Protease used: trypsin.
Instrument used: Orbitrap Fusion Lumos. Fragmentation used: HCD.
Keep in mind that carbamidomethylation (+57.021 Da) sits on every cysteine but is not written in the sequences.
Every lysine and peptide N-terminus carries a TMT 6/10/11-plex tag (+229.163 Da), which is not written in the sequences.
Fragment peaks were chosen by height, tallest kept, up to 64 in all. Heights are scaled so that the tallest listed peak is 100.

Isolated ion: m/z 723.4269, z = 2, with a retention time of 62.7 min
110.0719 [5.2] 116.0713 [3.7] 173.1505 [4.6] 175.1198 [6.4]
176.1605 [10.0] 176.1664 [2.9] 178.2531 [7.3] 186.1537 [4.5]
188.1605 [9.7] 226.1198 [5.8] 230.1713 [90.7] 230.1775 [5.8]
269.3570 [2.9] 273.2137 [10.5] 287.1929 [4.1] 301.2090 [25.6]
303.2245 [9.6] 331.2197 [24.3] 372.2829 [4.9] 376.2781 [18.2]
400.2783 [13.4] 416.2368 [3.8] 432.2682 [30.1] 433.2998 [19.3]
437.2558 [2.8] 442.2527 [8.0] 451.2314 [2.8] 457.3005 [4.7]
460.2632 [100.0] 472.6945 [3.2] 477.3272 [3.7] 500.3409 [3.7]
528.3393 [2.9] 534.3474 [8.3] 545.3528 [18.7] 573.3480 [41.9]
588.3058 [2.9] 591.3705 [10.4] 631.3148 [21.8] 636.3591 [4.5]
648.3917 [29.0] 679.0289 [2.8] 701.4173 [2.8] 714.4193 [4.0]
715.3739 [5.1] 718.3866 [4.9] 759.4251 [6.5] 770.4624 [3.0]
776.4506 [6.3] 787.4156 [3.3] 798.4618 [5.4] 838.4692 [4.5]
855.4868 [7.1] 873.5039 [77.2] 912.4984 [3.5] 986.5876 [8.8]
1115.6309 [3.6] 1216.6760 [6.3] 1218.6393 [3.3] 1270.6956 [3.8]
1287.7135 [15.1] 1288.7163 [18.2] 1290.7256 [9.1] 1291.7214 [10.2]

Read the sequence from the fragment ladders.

The precursor, m/z 723.4269 with charge state 2+, has neutral mass 1444.839 Da.

Series: y; read from: C-terminus; start: water plus a proton (19.018):
y1 376.2781: +357.2603 = K(+229.16)
y2 433.2998: +57.0217 = G
y3 534.3474: +101.0476 = T
y4 591.3705: +57.0231 = G
y5 648.3917: +57.0212 = G
y6 776.4506: +128.0589 = Q
y7 873.5039: +97.0533 = P
y8 986.5876: +113.0837 = L/I
y9 1115.6309: +129.0433 = E
Step from the final y ion to the whole peptide (MH+): 330.22 = T with the terminal +229.16

b ions: N-terminus first, starting mass one proton (1.007):
b1 331.2197: +330.2124 = T with the terminal +229.16
b2 460.2632: +129.0435 = E
b3 573.3480: +113.0848 = L/I
b5 798.4618: +225.1138 = possibly P + Q (order not shown)
b6 855.4868: +57.0250 = G
b7 912.4984: +57.0116 = G
Delta (MH+ - H2O - last b): 515.34 = an open gap

Match: TELPQGGTGK, calculated mass 1444.829 Da. Note that the steps do not separate L from I.

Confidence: 99%
Peaks accounted for: 226.1198 = PQ internal | 230.1713 = tag ion | 303.2245 = a1 | 331.2197 = b1 | 376.2781 = y1 | 432.2682 = a2 | 433.2998 = y2 | 437.2558 = y7²⁺ | 442.2527 = b2-H2O | 460.2632 = b2 | 534.3474 = y3 | 545.3528 = a3 | 573.3480 = b3 | 591.3705 = y4 | 648.3917 = y5 | 714.4193 = prec-H2O²⁺ | 759.4251 = y6-NH3 | 770.4624 = a5 | 776.4506 = y6 | 798.4618 = b5 | 855.4868 = b6 | 873.5039 = y7 | 912.4984 = b7 | 986.5876 = y8 | 1115.6309 = y9